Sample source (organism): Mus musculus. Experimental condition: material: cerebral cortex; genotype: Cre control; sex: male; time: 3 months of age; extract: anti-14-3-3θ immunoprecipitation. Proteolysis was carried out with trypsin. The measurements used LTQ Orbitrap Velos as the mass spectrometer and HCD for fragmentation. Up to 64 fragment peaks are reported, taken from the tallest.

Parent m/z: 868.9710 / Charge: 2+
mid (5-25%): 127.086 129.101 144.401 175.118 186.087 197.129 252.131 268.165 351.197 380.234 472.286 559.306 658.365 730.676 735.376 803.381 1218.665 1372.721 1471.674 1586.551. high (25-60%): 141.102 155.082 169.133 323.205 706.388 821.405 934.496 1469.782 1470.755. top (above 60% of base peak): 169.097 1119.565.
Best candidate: PAVPGPVGQLDFSPVTR [0.99]
PTMs: none; Formula: C79H125N21O23; Precursor error: +1.0 ppm; Matched intensity: 74%; Bond coverage: 9 of 16; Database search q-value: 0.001; Protein match: Ankyrin-2 (Ank2, Q8C8R3); Protein's organism: Mus musculus; Observed mass: 1735.927 Da
Peak annotations:
  169.097 b2
  1119.565 y10
  706.388 y6
  1469.782 y14
  141.102 a2
  169.133 int(VP-CO)
  821.405 y7
  155.082 int(PG)
  934.496 y8
  1372.721 y13
  252.131 int(PGP)
  197.129 int(VP)
  268.165 b3
  175.118 y1
  472.286 y4
  127.086 int(PG-CO)
  186.087 int(GQ)